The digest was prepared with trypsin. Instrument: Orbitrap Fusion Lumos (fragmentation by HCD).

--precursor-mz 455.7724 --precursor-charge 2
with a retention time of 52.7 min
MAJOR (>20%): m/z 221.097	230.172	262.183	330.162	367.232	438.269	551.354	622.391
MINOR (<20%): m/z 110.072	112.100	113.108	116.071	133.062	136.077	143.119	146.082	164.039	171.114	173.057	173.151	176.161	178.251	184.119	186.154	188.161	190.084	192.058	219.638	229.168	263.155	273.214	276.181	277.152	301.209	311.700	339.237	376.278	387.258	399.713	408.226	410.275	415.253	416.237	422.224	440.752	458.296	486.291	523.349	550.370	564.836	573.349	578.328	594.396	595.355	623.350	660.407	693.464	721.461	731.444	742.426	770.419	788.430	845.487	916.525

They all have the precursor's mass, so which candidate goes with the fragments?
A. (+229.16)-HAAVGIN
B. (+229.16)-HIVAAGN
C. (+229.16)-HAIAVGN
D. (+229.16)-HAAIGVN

Select C ((+229.16)-HAIAVGN).

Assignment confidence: 98%
Marked peaks: y1+ = 133.062, y2+ = 190.084, b1+ = 367.232, b2+ = 438.269, b3+ = 551.354, b4+ = 622.391, b4++ = 311.700, b5+ = 721.461, y2-NH3+ = 173.057, a1+ = 339.237, a2+ = 410.275, a4+ = 594.396, a5+ = 693.464, imm H = 110.072, intact tag = 230.172